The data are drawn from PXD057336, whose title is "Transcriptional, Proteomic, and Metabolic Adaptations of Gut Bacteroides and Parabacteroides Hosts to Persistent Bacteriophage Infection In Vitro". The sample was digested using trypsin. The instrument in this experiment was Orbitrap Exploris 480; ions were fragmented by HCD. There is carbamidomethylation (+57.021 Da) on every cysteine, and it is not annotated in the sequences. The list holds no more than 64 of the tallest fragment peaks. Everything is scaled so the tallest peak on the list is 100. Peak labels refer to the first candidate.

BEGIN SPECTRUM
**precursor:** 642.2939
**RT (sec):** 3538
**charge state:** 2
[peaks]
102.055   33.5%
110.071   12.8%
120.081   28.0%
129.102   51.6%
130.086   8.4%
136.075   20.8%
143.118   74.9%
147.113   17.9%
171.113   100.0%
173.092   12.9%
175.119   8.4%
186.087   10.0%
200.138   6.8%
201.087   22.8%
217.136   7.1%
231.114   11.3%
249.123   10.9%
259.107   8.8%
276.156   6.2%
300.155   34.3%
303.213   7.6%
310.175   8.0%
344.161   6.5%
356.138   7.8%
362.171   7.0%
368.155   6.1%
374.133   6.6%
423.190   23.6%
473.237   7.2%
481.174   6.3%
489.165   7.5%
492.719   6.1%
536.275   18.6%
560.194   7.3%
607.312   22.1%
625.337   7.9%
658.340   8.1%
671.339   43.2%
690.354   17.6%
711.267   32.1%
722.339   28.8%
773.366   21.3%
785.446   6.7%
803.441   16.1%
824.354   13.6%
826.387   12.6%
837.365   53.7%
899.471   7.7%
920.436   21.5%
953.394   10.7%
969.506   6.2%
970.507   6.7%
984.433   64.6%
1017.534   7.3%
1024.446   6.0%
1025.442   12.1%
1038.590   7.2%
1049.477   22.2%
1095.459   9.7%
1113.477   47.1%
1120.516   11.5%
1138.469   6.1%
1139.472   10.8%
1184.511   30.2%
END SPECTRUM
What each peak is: {"102.055": "imm E", "120.081": "imm F", "129.102": "y1-H2O", "130.086": "y1-NH3", "143.118": "a2", "147.113": "y1", "171.113": "b2", "173.092": "AE-CO internal", "201.087": "AE internal", "276.156": "y2", "300.155": "b3", "423.190": "y3", "492.719": "y8++", "536.275": "y4", "607.312": "y5", "658.340": "y6-CH4SO", "722.339": "y6", "773.366": "y7-CH4SO", "837.365": "y7", "920.436": "y8-CH4SO", "984.433": "y8", "1049.477": "y9-CH4SO", "1095.459": "y9-H2O", "1113.477": "y9", "1120.516": "y10-CH4SO", "1184.511": "y10"}
Best hit: VAEFDDALM[Oxidation]EK
Est. probability: 99%
Modified residues: oxidation on M9 | Monoisotopic mass: 1282.5751 Da | Explained intensity: 66% | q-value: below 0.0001
Apparently also in the isolation window: TEHGGNDLEANIPTYYK [z=3] - y2 310.175, b3 368.155, y3 473.237, y5 671.339, b7 711.267, b8 824.354, b9 953.394, y8 969.506, b11 1138.469